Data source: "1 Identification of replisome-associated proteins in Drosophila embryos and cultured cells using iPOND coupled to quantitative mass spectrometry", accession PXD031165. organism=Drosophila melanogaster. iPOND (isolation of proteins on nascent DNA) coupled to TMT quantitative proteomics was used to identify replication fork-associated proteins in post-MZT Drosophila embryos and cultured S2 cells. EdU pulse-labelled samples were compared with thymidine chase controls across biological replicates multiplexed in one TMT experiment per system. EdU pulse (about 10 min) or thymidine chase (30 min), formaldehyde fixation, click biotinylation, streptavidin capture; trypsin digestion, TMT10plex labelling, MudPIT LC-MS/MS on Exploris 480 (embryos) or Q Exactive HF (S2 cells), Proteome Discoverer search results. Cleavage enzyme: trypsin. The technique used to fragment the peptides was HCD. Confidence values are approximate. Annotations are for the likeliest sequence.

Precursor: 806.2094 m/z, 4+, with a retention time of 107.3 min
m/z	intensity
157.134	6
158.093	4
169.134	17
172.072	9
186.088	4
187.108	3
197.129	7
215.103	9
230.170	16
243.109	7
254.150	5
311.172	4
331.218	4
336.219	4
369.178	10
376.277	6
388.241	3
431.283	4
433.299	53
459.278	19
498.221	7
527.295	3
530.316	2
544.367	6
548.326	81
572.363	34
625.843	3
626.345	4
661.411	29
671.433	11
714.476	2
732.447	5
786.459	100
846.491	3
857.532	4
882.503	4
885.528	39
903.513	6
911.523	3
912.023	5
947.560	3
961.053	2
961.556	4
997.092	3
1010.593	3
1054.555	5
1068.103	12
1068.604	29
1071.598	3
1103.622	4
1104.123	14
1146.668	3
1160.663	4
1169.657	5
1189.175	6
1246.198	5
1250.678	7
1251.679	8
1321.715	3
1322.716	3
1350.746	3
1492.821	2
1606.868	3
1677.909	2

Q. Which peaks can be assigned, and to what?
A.
internal NA-28 158.093
internal VP-28 169.134
internal GN 172.072
internal NA 186.088
internal VD-28 187.108
internal VP 197.129
internal VD 215.103
tag ion 230.170
internal GNA 243.109
internal PVG 254.150
b1 331.218
internal PVGD 369.178
y1 376.277
b2 388.241
a3 431.283
y2 433.299
b3 459.278
internal PVGDE 498.221
y3-18 530.316
a4 544.367
y3 548.326
b4 572.363
y4 661.411
b5 671.433
y5 732.447
b6 786.459
y6 846.491
a7 857.532
b7 885.528
y7 903.513
b16^2 911.523
b16^2 13C 912.023
b17^2 961.053
b17^2 13C 961.556
b18^2 1010.593
b19^2 1068.103
b19^2 13C 1068.604
b20^2 1103.622

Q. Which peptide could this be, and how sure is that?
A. (+229.16)-TGAIVDVPVGDELLGRVVDALGNAIDGK(+229.16)
Confidence: 99%